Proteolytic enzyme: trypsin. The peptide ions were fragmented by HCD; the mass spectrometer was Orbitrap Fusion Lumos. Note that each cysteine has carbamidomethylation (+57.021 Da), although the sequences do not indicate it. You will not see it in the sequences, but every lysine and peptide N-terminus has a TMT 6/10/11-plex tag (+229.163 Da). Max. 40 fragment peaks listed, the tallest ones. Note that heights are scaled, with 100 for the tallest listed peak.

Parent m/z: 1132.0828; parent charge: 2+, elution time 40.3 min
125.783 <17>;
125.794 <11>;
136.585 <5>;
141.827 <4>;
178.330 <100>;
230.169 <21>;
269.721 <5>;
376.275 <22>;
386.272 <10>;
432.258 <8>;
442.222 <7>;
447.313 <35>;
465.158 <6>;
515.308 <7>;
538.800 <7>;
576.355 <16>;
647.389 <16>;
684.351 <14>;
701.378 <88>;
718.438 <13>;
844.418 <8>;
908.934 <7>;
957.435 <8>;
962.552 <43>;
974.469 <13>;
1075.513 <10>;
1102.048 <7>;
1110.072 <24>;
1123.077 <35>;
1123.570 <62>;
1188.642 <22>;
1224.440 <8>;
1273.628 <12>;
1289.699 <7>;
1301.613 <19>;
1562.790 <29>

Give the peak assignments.
376.275 y1 +K, 447.313 y2 +A, 576.355 y3 +E, 647.389 y4 +A, 718.438 y5 +A, 962.552 y7 +PF, 1188.642 y9 +PE, 1289.699 y10 +T, 1562.790 y13 +GSE, 386.272 b1 +R, 515.308 b2 +E, 701.378 b4 +AD, 974.469 b7 +GSE, 1075.513 b8 +T, 1301.613 b10 +PE, 844.418 b14++, 908.934 b15++ +E, 684.351 b4-NH3, 957.435 b7-NH3, 1273.628 a10, 1123.077 precursor-H2O++, 1123.570 precursor-NH3++, 230.169 cleaved tag

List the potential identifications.
1. READGSETPEPFAAEAK | secure

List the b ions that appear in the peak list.
b1, b2, b4, b7, b8, b10, b14 and b15.

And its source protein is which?
Staphylococcal nuclease domain-containing protein 1 (SND1, Q7KZF4), residues 233 to 249.